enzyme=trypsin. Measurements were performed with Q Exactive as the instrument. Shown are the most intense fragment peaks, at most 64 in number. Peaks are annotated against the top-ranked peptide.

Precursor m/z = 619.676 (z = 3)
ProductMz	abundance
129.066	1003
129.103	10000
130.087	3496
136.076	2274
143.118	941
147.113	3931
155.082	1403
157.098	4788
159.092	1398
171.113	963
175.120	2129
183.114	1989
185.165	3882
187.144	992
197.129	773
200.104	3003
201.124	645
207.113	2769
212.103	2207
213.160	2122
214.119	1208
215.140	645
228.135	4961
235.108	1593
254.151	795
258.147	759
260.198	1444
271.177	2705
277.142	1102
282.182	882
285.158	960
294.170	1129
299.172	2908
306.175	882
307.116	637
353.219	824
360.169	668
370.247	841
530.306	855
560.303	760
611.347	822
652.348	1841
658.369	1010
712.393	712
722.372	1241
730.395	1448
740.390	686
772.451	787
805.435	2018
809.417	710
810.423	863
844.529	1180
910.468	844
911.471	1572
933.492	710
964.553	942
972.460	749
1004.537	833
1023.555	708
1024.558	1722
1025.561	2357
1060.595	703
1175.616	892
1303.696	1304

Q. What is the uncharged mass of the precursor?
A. Applying (m/z − 1.00728) × 3 yields 1856.006 Da.

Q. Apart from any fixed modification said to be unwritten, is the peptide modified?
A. No, none.

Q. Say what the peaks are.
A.
- a2, 129.103
- b3, 228.135
- b2, 157.098
- y1, 147.113
- y1-NH3, 130.087
- internal GAA, 200.104
- b4, 299.172
- a4, 271.177
- y12 2+, 652.348
- y14 2+, 730.395
- y2, 260.198
- y12, 1303.696
- internal GVG, 214.119
- y7, 844.529
- y3 2+, 187.144
- internal GVGA, 285.158
- b8, 611.347
- y9, 1060.595

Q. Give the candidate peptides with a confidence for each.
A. {"VGAAVGVGADTDERVSLLK": "very strong"}

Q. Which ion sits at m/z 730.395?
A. The peak at m/z 730.395 is the ion y14 2+, which here means the last 14 residues (GVGADTDERVSLLK), charge 2+.

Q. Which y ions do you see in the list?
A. y1, y2, y3, y7, y9, y12 and y14.

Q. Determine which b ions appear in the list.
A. b2, b3, b4 and b8.